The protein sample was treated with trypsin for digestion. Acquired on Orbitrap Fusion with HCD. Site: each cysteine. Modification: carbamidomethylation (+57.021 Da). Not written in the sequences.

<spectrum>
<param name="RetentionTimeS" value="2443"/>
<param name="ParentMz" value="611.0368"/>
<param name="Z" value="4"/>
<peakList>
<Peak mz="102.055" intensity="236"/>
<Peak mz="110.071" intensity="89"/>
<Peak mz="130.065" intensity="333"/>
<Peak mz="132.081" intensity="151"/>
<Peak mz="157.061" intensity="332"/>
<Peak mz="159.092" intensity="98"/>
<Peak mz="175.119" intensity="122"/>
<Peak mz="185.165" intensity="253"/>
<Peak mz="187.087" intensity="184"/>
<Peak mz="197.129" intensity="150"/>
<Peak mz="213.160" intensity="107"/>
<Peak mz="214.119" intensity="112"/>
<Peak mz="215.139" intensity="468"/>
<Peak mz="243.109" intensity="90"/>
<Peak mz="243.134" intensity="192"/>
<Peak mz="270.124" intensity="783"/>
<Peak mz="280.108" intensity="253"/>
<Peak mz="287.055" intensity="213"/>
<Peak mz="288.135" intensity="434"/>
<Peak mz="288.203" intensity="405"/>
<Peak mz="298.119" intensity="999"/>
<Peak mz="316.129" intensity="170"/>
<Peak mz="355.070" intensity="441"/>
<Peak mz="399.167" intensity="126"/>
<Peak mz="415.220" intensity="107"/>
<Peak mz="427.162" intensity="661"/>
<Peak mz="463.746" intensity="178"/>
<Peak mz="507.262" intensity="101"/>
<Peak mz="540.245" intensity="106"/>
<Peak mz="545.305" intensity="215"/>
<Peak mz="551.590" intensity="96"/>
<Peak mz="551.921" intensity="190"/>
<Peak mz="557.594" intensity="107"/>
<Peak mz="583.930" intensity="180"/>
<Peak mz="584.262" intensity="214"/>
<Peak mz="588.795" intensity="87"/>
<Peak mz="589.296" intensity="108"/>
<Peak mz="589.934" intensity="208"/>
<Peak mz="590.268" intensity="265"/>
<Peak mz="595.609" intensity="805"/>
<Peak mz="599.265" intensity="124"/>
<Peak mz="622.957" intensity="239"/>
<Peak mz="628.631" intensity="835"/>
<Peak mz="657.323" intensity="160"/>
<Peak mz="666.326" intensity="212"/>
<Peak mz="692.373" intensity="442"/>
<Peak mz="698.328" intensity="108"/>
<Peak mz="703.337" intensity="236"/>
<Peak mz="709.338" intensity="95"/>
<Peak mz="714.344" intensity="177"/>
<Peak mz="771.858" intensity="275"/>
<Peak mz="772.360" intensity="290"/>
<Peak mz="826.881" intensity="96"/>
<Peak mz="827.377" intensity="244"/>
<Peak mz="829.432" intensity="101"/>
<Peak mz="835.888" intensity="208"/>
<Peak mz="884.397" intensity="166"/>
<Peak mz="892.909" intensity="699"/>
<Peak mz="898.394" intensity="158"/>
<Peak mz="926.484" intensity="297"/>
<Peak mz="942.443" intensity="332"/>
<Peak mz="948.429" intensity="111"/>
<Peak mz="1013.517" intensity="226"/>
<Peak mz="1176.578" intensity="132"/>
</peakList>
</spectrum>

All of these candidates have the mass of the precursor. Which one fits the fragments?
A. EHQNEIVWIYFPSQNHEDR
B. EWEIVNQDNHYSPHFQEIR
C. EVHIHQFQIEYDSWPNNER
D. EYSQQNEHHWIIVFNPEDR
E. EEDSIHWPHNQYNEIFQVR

Answer: B, EWEIVNQDNHYSPHFQEIR. Ion types: b and y; matched: 2 for A, 25 for B, 1 for C, 1 for D and 1 for E.

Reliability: confident
What each peak is: a1+ = 102.055; Imm-H = 110.071; Imm-W = 159.092; y1+ = 175.119; int IV-CO = 185.165; int IV = 213.160; int VN = 214.119; int EI-CO = 215.139; int NQ = 243.109; int EI = 243.134; a2+ = 288.135; y2+ = 288.203; b2-H2O+ = 298.119; b2+ = 316.129; y6++ = 415.220; b3-H2O+ = 427.162; y7++ = 463.746; y8++ = 507.262; b4-H2O+ = 540.245; y4+ = 545.305; y13+++ = 557.594; b14+++ = 583.930; b14+++ 13C = 584.262; y9++ = 588.795; y9++ 13C = 589.296; y14+++ = 595.609; y15+++ = 628.631; b5+ = 657.323; y16+++ = 666.326; y5+ = 692.373; y17+++ = 709.338; y11++ = 714.344; y12++ = 771.858; y12++ 13C = 772.360; y13-H2O++ = 826.881; y13-NH3++ = 827.377; y6+ = 829.432; y13++ = 835.888; y14-NH3++ = 884.397; y14++ = 892.909; y7+ = 926.484; y15++ = 942.443; y8+ = 1013.517; y9+ = 1176.578